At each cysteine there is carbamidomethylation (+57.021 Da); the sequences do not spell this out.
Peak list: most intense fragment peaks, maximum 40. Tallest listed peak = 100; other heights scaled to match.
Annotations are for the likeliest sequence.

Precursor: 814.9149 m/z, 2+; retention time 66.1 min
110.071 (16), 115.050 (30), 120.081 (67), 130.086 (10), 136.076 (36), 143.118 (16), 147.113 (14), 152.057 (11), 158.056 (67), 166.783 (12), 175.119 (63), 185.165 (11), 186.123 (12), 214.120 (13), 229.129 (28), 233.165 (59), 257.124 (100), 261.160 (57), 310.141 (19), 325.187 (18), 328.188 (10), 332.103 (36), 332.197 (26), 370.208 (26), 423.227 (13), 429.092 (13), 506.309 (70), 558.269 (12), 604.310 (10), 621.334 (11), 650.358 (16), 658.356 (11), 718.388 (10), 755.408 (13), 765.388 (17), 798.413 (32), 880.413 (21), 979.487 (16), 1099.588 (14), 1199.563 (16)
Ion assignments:
- y1, 175.119
- y4, 506.309
- y5, 621.334
- y6, 718.388
- y10, 1099.588
- b1, 158.056
- b2, 257.124
- b3, 370.208
- y5-NH3, 604.310
- y7-NH3, 798.413
- a2, 229.129
- internal-LF-CO, 233.165
- internal-LF, 261.160
- internal-PPD, 310.141
- internal-NIP, 325.187
- internal-CGN, 332.103
- internal-LFA, 332.197
- internal-IPPD, 423.227
- immonium F, 120.081
Hits: {"[+43.0058]-NVLCGNIPPDLFAR": "very strong"}
Modifications: carbamylation on the N-terminus
Monoisotopic mass: 1627.8141 Da
Bond coverage: 8 of 13
Species: Homo sapiens
Neutral mass: 1627.815 Da

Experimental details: Sample from Homo sapiens. Recorded for this sample: clinical group: histologically normal; time: adult; material: CD4+ T cells; extract: basic reversed-phase peptide fractionation; method: basic reversed-phase fractionation, LTQ Orbitrap Velos; fraction: 14. The protease here was trypsin. Precursor fragmentation: HCD.